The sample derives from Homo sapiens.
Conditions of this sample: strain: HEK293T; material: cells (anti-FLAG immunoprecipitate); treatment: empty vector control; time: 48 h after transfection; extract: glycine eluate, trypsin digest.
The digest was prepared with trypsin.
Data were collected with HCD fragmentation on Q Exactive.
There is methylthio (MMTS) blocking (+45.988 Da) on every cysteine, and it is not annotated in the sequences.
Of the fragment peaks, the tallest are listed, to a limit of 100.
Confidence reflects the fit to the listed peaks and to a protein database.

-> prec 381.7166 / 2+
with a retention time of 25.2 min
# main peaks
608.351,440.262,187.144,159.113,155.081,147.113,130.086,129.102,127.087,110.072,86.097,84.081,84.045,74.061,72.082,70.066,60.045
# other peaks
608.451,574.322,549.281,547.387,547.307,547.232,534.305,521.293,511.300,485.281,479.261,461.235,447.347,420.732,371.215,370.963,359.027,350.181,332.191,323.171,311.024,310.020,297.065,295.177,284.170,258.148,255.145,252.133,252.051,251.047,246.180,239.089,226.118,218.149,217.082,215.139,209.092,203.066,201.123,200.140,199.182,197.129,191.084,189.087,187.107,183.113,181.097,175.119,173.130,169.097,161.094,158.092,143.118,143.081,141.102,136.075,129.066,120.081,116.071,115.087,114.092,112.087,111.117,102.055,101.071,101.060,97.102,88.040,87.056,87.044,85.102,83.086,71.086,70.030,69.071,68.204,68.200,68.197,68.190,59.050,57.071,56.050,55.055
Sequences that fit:
* GPPAPAPR | 0.90
PTMs: none | Chemical formula: C34H55N11O9 | Error: +0.3 ppm | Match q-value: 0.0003 | Order not fixed by the main ion series: G1-P2, P5-P7
Peak annotations:
175.119 → y1
440.262 → y4
511.300 → y5
608.351 → y6
155.081 → b2
252.133 → b3
323.171 → b4
158.092 → y1-NH3
255.145 → y2-NH3
127.087 → a2
295.177 → a4
70.066 → Imm-P
112.087 → Imm-R-NH3